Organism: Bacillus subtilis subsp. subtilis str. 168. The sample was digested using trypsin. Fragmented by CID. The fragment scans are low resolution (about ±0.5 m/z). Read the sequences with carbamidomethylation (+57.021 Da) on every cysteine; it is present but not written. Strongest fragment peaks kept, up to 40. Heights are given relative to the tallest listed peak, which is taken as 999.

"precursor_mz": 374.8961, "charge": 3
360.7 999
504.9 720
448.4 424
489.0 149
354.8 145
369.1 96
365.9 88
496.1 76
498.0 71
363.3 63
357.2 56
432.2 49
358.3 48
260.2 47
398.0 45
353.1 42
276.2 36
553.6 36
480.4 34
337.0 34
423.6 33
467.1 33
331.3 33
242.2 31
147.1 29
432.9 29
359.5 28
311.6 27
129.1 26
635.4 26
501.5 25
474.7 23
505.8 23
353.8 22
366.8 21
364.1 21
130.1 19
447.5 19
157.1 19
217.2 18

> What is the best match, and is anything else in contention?
(carb)-ALTRHQLLK (85%)

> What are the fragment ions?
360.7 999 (unknown)
504.9 720 (y8^2+)
448.4 424 (y7^2+)
489.0 149 (b8^2+)
354.8 145 (unknown)
369.1 96 (parent-H2O^3+)
365.9 88 (unknown)
496.1 76 (unknown)
498.0 71 (unknown)
363.3 63 (unknown)
357.2 56 (unknown)
432.2 49 (unknown)
358.3 48 (unknown)
260.2 47 (y2)
398.0 45 (y6^2+)
353.1 42 (unknown)
276.2 36 (unknown)
553.6 36 (unknown)
480.4 34 (unknown)
337.0 34 (unknown)
423.6 33 (unknown)
467.1 33 (unknown)
331.3 33 (unknown)
242.2 31 (unknown)
147.1 29 (y1)
432.9 29 (unknown)
359.5 28 (unknown)
311.6 27 (unknown)
129.1 26 (y1-H2O)
635.4 26 (unknown)
501.5 25 (unknown)
474.7 23 (unknown)
505.8 23 (unknown)
353.8 22 (unknown)
366.8 21 (unknown)
364.1 21 (unknown)
130.1 19 (unknown)
447.5 19 (unknown)
157.1 19 (unknown)
217.2 18 (unknown)